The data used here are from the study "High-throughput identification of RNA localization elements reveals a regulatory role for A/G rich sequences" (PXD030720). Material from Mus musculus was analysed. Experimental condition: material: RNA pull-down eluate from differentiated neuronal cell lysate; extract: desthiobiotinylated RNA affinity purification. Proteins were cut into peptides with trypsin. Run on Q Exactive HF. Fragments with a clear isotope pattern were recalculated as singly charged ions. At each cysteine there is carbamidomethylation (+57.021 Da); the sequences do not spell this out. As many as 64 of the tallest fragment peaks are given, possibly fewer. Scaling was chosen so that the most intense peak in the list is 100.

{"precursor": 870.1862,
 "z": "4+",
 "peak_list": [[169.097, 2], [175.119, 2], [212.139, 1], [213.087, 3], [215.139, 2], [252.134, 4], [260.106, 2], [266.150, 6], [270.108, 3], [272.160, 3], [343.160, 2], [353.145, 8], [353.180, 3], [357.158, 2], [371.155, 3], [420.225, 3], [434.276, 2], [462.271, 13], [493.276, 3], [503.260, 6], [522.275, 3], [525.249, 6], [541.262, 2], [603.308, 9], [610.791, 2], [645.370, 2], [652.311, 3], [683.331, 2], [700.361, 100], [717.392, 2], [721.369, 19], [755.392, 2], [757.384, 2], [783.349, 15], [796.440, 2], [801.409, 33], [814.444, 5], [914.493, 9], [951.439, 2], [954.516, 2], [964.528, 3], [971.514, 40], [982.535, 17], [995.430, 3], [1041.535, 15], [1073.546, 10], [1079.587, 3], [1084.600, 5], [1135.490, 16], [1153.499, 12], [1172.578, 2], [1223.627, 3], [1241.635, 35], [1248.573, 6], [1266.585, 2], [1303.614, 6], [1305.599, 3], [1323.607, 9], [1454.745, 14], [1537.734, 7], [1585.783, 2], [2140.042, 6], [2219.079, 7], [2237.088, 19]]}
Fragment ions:
y1 +R: 175.119
y5: 603.308
y6 +P: 700.361
y7 +T: 801.409
y8 +L: 914.493
y9 +G: 971.514
y10 +L: 1084.600
y14: 1454.745
y15 +M: 1585.783
y21: 2140.042
y22 +P: 2237.088
b3 +GAM: 260.106
b4 +P: 357.158
b6 +PA: 525.249
b8 +PV: 721.369
b12: 1073.546
b14 +PA: 1241.635
y6-NH3: 683.331
y22-H2O: 2219.079
b14-H2O: 1223.627
internal PA: 169.097
internal PD: 213.087
internal TL: 215.139
internal PPG: 252.134
internal PPA: 266.150
internal PDG: 270.108
internal GTL: 272.160
internal PPGT: 353.180
internal PDGT: 371.155
internal PAPPG: 420.225
internal PPAPV: 462.271
internal PDGTLG: 541.262
Best hit: GAMPPAPVPPGTPAPPGPATMMPDGTLGLTPPTTER
Assignment confidence: highly likely, 90%
Error: +0.4 ppm; Intensity explained: 69%; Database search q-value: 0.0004; Source protein: Non-POU domain-containing octamer-binding protein (Nono, Q99K48); Species: Mus musculus; Precursor neutral mass: 3476.716 Da; Residues whose order the peaks leave open: G1-M3, P5-A6, P7-V8, P9-T12, P13-A14, P16-M21, P23-T26, P32-E35